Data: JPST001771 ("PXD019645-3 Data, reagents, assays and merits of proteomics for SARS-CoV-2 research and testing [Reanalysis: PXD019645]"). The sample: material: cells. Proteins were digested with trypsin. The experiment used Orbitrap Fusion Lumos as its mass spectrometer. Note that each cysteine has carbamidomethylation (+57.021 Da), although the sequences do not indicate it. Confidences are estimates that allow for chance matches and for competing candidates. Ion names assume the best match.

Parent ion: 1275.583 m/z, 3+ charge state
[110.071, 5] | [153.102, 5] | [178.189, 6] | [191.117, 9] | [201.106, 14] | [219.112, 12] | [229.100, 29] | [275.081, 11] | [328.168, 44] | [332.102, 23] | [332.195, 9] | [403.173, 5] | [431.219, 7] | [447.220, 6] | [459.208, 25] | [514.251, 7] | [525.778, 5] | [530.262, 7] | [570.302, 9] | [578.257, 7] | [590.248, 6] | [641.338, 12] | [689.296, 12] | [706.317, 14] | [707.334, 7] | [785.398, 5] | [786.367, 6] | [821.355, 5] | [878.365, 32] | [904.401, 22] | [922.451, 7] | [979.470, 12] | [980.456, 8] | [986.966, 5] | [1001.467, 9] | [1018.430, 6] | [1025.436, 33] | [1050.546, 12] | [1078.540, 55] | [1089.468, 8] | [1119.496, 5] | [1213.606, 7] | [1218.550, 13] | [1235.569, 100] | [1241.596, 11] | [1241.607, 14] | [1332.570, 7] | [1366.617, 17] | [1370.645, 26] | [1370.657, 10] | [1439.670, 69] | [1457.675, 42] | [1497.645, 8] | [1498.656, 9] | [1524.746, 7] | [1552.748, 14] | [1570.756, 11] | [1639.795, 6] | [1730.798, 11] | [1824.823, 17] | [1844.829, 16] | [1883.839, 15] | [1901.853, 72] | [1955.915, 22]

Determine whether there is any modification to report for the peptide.
No, nothing to report.

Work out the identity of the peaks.
447.220 -> y4, 578.257 -> y5, 706.317 -> y6, 821.355 -> y7, 878.365 -> y8, 1025.436 -> y9, 1235.569 -> y11, 1366.617 -> y12, 1497.645 -> y13, 1824.823 -> y16, 219.112 -> b2, 332.195 -> b3, 570.302 -> b5, 641.338 -> b6, 785.398 -> b8, 922.451 -> b9, 979.470 -> b10, 1078.540 -> b11, 1241.607 -> b12, 1370.645 -> b13, 1457.675 -> b14, 1570.756 -> b15, 1730.798 -> b16, 1844.829 -> b17, 1901.853 -> b18, 689.296 -> y6-NH3, 1218.550 -> y11-NH3, 904.401 -> y16-NH3(2+), 201.106 -> b2-H2O, 1439.670 -> b14-H2O, 1552.748 -> b15-H2O, 1883.839 -> b18-H2O, 191.117 -> a2, 1050.546 -> a11, 1213.606 -> a12, 229.100 -> int. PM, 275.081 -> int. CN, 328.168 -> int. VPM, 332.102 -> int. CNG, 459.208 -> int. PMVM, 530.262 -> int. PLFGD, 590.248 -> int. PMVMM, 110.071 -> immonium H, 1498.656 -> y13 isotope

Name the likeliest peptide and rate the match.
* AFITHAGSHGVYESICNGVPMVMMPLFGDQMDNAK (99%)

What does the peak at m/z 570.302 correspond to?
What appears at m/z 570.302 is b5, namely the first 5 residues (AFITH), charge 1+.

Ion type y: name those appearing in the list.
y4, y5, y6, y7, y8, y9, y11, y12, y13 and y16.

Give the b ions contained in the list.
b2, b3, b5, b6, b8, b9, b10, b11, b12, b13, b14, b15, b16, b17 and b18.